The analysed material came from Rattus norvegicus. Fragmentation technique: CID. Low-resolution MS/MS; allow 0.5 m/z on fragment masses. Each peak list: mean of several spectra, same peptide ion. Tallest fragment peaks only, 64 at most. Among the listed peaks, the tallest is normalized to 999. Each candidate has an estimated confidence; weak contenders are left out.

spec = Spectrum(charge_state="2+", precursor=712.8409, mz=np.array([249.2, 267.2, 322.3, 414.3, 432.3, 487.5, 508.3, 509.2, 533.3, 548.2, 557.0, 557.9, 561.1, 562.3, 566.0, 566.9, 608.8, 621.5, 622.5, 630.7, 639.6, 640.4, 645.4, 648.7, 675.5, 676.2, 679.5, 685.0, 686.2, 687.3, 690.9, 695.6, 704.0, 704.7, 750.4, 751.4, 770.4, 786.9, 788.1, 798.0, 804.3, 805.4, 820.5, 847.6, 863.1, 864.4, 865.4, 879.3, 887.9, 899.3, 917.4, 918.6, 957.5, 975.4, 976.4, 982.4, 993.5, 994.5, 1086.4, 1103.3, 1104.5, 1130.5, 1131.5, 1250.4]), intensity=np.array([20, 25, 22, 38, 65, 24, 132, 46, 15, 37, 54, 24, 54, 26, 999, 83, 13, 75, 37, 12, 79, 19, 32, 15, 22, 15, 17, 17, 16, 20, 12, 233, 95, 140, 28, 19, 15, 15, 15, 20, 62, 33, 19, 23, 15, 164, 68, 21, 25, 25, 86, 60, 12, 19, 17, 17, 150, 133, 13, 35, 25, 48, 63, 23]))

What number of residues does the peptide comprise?
Residue count: 10.

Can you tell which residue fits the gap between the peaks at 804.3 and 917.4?
Observed 113.1, residue mass 113.1, matched to leucine or isoleucine (L/I).

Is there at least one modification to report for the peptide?
Negative.

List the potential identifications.
FFHENEIWFR [high]

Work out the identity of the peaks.
y2 = 322.3 | y3 = 508.3 | y5 = 750.4 | y6 = 864.4 | y7 = 993.5 | y8 = 1130.5 | y8++ = 566.0 | b3 = 432.3 | b4 = 561.1 | b6 = 804.3 | b7 = 917.4 | b9 = 1250.4 | b3-H2O = 414.3 | b7-H2O = 899.3 | a2 = 267.2 | precursor-H2O++ = 704.0 | precursor-NH3++ = 704.7 | y3 isotope = 509.2 | b6 isotope = 805.4 | y6 isotope = 865.4 | b7 isotope = 918.6

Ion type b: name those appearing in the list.
b3, b4, b6, b7 and b9.

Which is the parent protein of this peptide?
Coagulation factor XII (F12, D3ZTE0), residues 142 to 151.